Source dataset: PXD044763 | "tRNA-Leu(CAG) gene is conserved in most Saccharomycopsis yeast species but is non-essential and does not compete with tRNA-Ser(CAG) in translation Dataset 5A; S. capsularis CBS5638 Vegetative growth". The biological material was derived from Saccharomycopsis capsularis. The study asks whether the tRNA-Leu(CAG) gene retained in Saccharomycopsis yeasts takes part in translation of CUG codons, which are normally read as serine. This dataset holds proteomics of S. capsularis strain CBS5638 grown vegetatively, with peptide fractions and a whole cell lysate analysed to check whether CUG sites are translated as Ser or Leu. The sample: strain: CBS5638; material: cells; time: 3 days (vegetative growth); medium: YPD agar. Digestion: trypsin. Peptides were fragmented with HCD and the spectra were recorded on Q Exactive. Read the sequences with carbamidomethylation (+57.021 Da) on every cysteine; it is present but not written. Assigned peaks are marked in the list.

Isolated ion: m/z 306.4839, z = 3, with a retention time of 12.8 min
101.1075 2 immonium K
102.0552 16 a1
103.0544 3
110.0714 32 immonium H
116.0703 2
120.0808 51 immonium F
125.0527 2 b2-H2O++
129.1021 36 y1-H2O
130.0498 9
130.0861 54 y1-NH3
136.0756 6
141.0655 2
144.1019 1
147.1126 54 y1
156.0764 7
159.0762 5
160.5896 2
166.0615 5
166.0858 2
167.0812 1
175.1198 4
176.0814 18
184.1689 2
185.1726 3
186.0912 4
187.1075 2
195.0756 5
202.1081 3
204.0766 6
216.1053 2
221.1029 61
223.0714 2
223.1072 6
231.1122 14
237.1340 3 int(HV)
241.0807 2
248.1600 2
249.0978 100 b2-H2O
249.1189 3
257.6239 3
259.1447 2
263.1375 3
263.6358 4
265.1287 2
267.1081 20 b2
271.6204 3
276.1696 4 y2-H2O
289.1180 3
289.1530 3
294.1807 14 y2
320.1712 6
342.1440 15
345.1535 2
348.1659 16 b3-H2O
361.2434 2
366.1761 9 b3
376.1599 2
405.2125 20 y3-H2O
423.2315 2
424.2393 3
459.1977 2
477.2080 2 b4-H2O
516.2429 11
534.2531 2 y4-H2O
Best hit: EHVEEFK
Chance of being right: 0.99
PTMs: none; Molecular formula: C41H60N10O14; Error: +0.9 ppm; Cleavages seen: 4 of 6; Protein: UTP--glucose-1-phosphate uridylyltransferase (DASC09_060970, A0AAV5QXC7); Order not shown by the fragments: E1-H2